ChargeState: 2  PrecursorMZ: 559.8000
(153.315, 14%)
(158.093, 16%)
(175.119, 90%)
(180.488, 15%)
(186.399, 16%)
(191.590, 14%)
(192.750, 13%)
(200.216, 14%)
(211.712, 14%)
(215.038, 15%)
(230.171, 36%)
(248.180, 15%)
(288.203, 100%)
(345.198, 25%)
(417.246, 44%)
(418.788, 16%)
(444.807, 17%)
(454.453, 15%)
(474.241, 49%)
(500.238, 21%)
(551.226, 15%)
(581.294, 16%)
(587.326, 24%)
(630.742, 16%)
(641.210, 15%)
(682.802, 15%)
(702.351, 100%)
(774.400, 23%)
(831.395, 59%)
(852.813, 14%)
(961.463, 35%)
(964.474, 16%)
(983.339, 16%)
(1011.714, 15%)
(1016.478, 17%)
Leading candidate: (tmt)-DELDELR
ID confidence: 99%
Modified residues: a TMT 6/10/11-plex tag on the N-terminus | Formula: C44[13C]4H80N11[15N]O18 | Theoretical neutral mass: 1117.5818 Da | Error: +3.3 ppm | Share of listed intensity explained: 59% | Cleavages seen: 6 of 6 | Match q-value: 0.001 | Neutral mass: 1117.585 Da
Identified fragments:
y1+: 175.119
y2+: 288.203
y3+: 417.246
y6+: 774.400
b1+: 345.198
b2+: 474.241
b3+: 587.326
b4+: 702.351
b5+: 831.395
y1-NH3+: 158.093
whole tag: 230.171

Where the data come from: Sample organism: Mus musculus. The sample: material: spinal cord, Triton X-100 insoluble fraction; extract: 0.5% Triton X-100 insoluble fraction. Digestion protease: trypsin. The mass spectrometer used for acquisition was Orbitrap Fusion Lumos.